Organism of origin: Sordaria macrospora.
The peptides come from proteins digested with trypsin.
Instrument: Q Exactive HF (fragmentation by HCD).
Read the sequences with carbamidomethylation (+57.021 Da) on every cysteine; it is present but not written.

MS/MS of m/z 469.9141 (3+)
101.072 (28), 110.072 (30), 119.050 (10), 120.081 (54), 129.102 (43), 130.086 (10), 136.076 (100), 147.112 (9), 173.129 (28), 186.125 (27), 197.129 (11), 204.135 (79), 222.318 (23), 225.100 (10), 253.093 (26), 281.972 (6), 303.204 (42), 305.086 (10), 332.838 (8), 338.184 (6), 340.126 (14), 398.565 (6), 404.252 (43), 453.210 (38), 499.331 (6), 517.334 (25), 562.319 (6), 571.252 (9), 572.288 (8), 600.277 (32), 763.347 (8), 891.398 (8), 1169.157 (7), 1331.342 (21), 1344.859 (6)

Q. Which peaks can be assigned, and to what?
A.
y(1) 147.112
y(2) 204.135
y(3) 303.204
y(4) 404.252
y(5) 517.334
b(3) 338.184
b(4) 453.210
b(5) 600.277
b(6) 763.347
b(7) 891.398
y(1)-H2O 129.102
y(1)-NH3 130.086
y(2)-H2O 186.125
y(5)-H2O 499.331
a(2) 173.129
a(5) 572.288
internal-SH 225.100
internal-HD 253.093
internal-SHD 340.126
immonium Q 101.072
immonium H 110.072
immonium F 120.081
immonium Y 136.076

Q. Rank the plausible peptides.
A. LSHDFYQITVGK
Conf.: 0.99